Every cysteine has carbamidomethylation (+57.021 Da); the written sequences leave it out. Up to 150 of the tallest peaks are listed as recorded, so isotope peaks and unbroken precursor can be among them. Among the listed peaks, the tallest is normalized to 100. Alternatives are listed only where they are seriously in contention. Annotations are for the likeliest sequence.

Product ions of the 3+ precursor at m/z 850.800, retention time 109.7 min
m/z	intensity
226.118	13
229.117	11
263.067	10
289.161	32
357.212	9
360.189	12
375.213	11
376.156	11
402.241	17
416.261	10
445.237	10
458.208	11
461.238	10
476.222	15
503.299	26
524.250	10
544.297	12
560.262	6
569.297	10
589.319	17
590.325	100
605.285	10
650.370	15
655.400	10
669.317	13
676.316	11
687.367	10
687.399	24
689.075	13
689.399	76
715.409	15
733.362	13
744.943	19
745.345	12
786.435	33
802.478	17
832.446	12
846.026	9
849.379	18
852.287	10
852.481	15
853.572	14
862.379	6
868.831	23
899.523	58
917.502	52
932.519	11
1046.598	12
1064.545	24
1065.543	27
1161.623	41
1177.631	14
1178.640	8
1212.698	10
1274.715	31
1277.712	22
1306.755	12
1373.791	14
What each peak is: 289.161 [y2]; 402.241 [y3]; 503.299 [y4]; 590.325 [y5]; 689.399 [y6]; 802.478 [y7]; 917.502 [y8]; 1064.545 [y9]; 1177.631 [y10]; 589.319 [y10^2]; 715.409 [b6]; 786.435 [b7]; 899.523 [b8]; 1046.598 [b9]; 1161.623 [b10]; 1274.715 [b11]; 1373.791 [b12]; 524.250 [y9-17^2]; 1212.698 [y11-64]; 229.117 [int. EV]; 376.156 [int. LM(+15.99)D]; 1065.543 [y9 isotope]; 1178.640 [y10 isotope]
Candidates, best first:
1. YPLEVLAIFDIVLM(+15.99)DIVSTINR	secure
Mods: oxidation on M14
Elemental formula: C118H192N26O34S
Share of listed intensity explained: 60%
Backbone bonds with an ion: 15 of 21
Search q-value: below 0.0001
Measured neutral mass: 2549.378 Da

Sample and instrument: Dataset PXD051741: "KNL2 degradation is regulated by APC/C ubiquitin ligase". The sample material stems from Arabidopsis thaliana. Sample conditions: extract: IgG bead affinity purification, in-gel tryptic digest. The digest was prepared with trypsin. The mass spectrometer used for acquisition was maXis.